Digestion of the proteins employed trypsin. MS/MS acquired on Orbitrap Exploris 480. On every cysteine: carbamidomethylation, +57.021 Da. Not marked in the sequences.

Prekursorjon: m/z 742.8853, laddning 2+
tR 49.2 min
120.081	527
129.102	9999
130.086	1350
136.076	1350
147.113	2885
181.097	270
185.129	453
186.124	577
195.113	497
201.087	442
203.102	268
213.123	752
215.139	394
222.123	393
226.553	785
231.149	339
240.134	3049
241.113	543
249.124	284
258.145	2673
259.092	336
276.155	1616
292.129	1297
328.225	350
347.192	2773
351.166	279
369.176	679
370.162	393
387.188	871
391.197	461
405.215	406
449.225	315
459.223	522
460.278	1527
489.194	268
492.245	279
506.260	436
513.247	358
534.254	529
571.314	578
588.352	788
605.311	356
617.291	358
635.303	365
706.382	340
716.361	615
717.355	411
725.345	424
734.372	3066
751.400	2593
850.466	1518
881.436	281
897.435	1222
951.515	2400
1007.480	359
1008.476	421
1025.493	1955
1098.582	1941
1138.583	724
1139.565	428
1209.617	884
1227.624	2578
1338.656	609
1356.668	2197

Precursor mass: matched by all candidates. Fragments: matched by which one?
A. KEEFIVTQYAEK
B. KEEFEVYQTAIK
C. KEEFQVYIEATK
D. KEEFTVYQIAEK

D, peptide KEEFTVYQIAEK. Tally of matched b and y ions: 14 for A, 9 for B, 9 for C and 23 for D.

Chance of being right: 99%
Fragment ions: {"129.102": "y1-H2O", "734.372": "b6", "240.134": "b2-H2O", "147.113": "y1", "347.192": "y3", "258.145": "b2", "751.400": "y6", "1227.624": "y10", "951.515": "y8", "1356.668": "y11", "1025.493": "b8", "1098.582": "y9", "276.155": "y2", "460.278": "y4", "850.466": "y7", "130.086": "y1-NH3", "136.076": "imm. Y", "292.129": "int YQ", "897.435": "b7", "1209.617": "b10", "387.188": "b3", "1138.583": "b9", "369.176": "b3-H2O", "716.361": "b6-H2O", "1338.656": "b11", "571.314": "y5-NH3", "534.254": "b4", "120.081": "imm. F", "391.197": "int VYQ", "185.129": "int IA", "201.087": "int AE", "506.260": "a4", "1008.476": "b8-NH3", "405.215": "int YQI", "370.162": "b3-NH3", "635.303": "b5", "1007.480": "b8-H2O", "617.291": "b5-H2O", "513.247": "b8++", "605.311": "b10++", "259.092": "int EE", "449.225": "b7++", "249.124": "int FT", "492.245": "int TVYQ"}